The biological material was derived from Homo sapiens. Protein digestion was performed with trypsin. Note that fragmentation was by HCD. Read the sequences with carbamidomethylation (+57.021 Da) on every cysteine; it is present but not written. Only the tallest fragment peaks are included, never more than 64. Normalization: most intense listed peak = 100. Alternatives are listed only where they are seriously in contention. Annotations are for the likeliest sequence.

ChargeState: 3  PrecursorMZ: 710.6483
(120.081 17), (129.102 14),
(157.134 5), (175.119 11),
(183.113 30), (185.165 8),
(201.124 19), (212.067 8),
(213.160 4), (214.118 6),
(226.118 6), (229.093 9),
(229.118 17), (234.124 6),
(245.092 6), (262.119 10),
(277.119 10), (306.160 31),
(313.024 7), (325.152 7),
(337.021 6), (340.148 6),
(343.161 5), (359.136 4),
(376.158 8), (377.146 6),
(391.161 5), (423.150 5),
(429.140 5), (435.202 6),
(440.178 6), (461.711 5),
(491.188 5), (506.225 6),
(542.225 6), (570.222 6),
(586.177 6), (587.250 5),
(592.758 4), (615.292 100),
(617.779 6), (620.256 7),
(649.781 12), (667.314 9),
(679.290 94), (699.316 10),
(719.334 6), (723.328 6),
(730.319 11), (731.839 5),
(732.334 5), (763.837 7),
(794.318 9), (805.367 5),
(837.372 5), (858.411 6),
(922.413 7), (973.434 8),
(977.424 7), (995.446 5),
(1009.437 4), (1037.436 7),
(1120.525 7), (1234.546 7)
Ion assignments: {"y1 +R": 175.12, "y2 +M": 306.16, "y3 +E": 435.20, "y5 +PM[Oxidation]": 679.29, "y5++": 340.15, "y6 +D": 794.32, "y7 +K": 922.41, "y7++": 461.71, "y8 +D": 1037.44, "y9++ +F": 592.76, "y10++ +N": 649.78, "y11++ +V": 699.32, "y12++ +E": 763.84, "y13++ +F": 837.37, "b2 +LD": 229.12, "b3 +N": 343.16, "y5-CH4SO": 615.29, "y6-CH4SO": 730.32, "y7-CH4SO": 858.41, "y10-CH4SO": 1234.55, "y10-CH4SO++": 617.78, "y11-CH4SO++": 667.31, "y12-CH4SO++": 731.84, "y13-CH4SO++": 805.37, "b3-H2O": 325.15, "b4-NH3": 440.18, "b5-NH3": 587.25, "a2": 201.12, "int. VN": 214.12, "int. NN": 229.09, "int. NF-CO": 234.12, "int. NF": 262.12, "int. FE": 277.12, "int. NFD": 377.15, "int. NFE": 391.16, "int. DNNF": 491.19, "int. FDKD": 506.23, "imm F": 120.08, "y12-CH4SO++ 13C": 732.33}
Candidate: LDNNFEVNFDKDPM[Oxidation]EMR [almost certain]
Modified residues: oxidation on M14
Calculated mass: 2128.9194 Da
Precursor mass error: +1.7 ppm
Intensity explained: 74%
Source protein: Intermembrane lipid transfer protein VPS13C (VPS13C, Q709C8)
Taxon: Homo sapiens
Residues whose order the peaks leave open: L1-D2, P13-M14